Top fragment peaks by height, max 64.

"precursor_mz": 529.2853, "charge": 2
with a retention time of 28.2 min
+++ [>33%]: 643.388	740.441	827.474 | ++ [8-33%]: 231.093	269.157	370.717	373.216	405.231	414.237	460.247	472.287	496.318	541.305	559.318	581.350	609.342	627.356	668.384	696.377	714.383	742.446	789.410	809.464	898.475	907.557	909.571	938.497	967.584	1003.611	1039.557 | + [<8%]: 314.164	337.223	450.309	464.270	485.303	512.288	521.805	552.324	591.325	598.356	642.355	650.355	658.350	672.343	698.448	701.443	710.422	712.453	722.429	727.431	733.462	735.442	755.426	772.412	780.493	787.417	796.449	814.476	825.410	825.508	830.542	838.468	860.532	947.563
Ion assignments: 269.157: y2+, 496.318: y4+, 643.388: y5+, 740.441: y6+, 370.717: y6++, 827.474: y7+, 414.237: y7++, 231.093: b2+, 789.410: b7+, 809.464: y7-H2O+, 405.231: y7-H2O++, 938.497: y8-H2O+, 672.343: b6-H2O+, 373.216: int. PFK, 460.247: int. SPFK, 472.287: int. PFKV, 512.288: int. FKVH, 609.342: int. PFKVH
Putative peptide: TESPFKVHL, 99%
Modifications: none
Molecular formula: C49H76N12O14
Mass error: -4.1 ppm
Cleavages seen: 5 of 8
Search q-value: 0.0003
Organism: Homo sapiens
Precursor neutral mass: 1056.556 Da

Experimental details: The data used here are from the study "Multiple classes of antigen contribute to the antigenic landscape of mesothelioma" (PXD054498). Organism(s): Homo sapiens. Sample details: material: pleural effusion cells; clinical group: epithelioid malignant pleural mesothelioma; extract: HLA class I peptides (W6/32 immunoprecipitation). Was there a digestion step? No, the peptides were measured without protease treatment. Recorded on Bruker Daltonics timsTOF series.